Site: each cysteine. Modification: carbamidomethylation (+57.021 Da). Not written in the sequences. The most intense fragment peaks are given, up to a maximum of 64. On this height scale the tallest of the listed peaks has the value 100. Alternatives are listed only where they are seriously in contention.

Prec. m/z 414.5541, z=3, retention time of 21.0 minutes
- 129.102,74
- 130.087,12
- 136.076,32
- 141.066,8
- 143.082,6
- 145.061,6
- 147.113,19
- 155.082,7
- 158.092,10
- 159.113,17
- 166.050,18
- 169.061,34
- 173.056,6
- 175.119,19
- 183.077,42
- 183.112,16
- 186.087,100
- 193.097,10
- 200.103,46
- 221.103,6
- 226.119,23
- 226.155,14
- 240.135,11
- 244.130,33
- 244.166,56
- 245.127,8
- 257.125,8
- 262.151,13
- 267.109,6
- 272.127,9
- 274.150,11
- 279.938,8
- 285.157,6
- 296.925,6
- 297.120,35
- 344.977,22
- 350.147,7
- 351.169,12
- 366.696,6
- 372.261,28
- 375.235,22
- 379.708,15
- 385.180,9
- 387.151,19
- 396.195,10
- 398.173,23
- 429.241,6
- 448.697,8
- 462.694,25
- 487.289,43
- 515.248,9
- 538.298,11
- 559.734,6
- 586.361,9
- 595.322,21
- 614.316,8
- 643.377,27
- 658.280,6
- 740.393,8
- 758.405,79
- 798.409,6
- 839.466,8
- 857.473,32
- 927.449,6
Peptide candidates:
- AQGQVN(+0.98)GVDKPK (very strong, 99%)
Modified residues: deamidation on N6; Mass error: -0.6 ppm; Explained intensity: 46%; Bonds covered: 10 of 11; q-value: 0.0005; Observed mass: 1240.640 Da; Residues the ladder does not order: A1-Q2
Annotation:
ion	m/z
y7	758.405
y1-H2O	129.102
y2	244.166
b2	200.103
y4	487.289
b2-NH3	183.077
y8	857.473
y3	372.261
y6	643.377
internal-N(+0.98)GVD	387.151
y1	147.113
y7++	379.708
y2-H2O	226.155
y1-NH3	130.087
y5	586.361
internal-VN(+0.98)G	272.127
b4	385.180
b3	257.125
y7-H2O	740.393
y8-H2O	839.466
internal-GQV	285.157
y8++	429.241

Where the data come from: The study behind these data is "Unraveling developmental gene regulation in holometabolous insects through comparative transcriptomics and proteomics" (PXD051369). Sample: Bombyx mori. Developmental time course of the silkworm Bombyx mori covering egg, larval, pupal and adult stages, profiled by paired proteomics and 3' RNA-seq from the same whole-animal samples. Five pooled replicates per timepoint were measured by label-free single-shot proteomics to characterise stage-specific protein dynamics and compare them with transcripts and with Drosophila melanogaster. Proteolysis was carried out with trypsin. Fragmentation: HCD; instrument: Orbitrap Exploris 480.